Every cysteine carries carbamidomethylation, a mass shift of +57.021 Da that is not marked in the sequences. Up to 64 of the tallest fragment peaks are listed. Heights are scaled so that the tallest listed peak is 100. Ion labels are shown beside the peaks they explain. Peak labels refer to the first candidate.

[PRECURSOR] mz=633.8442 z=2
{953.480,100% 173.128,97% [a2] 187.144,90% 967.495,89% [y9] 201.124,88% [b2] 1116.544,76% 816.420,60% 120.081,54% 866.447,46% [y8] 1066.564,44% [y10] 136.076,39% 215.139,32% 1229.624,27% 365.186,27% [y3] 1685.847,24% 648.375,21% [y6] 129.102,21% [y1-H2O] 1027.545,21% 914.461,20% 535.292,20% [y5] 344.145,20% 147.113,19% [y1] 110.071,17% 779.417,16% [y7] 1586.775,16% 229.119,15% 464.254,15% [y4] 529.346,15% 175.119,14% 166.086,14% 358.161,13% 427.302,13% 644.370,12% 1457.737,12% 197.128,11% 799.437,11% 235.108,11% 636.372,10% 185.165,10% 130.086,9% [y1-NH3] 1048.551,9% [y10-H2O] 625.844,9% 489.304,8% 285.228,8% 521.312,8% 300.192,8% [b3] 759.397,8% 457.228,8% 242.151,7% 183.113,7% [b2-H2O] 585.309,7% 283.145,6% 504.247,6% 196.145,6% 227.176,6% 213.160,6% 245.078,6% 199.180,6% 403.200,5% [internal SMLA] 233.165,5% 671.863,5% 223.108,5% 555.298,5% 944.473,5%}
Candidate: SLVTSMLAVSMK
Assignment confidence: 0.60
Alternatives: SLVTSMLAVAM(ox)K, probability 0.40
The evidence is split between these peptides.

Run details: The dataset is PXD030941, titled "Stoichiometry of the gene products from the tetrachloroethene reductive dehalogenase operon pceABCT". Enzymatic digestion was performed using trypsin. Mass spectrometer: Orbitrap Exploris 480.